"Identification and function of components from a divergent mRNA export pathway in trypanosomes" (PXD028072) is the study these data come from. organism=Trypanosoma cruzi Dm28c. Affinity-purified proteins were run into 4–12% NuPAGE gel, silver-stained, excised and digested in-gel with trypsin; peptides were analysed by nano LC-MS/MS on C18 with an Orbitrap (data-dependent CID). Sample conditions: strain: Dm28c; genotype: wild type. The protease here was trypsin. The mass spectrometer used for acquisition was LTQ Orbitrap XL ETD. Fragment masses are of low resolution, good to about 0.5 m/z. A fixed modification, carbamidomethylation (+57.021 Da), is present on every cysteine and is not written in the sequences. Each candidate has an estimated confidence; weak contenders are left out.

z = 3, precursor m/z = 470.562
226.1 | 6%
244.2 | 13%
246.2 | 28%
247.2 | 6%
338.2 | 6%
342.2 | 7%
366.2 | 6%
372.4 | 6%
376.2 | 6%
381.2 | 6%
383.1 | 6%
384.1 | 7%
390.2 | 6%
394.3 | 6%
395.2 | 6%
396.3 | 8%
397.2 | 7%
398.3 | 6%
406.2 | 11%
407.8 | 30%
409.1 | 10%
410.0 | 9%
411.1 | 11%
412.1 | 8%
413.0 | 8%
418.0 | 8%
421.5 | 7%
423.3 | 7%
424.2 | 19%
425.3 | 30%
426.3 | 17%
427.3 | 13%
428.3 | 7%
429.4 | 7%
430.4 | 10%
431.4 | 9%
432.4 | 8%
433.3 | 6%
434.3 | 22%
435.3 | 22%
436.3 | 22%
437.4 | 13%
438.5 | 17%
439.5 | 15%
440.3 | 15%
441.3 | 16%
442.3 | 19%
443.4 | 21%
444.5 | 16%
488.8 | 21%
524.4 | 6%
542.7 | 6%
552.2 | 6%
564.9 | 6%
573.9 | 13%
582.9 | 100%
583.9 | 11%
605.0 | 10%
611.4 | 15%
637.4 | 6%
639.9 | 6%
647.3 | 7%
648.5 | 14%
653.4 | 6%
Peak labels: y2 at 246.2, y10^3 at 407.8, y4 at 524.4, y9^2 at 542.7, b10^2 at 582.9, y10^2 at 611.4
Match: TSHAMTEKYDVK
Reliability: very likely, 95%
Mods: none | Bonds covered: 4 of 11 | Species: Trypanosoma cruzi | Order taken from the database: T1-S2, A4-K8, Y9-D10, V11-K12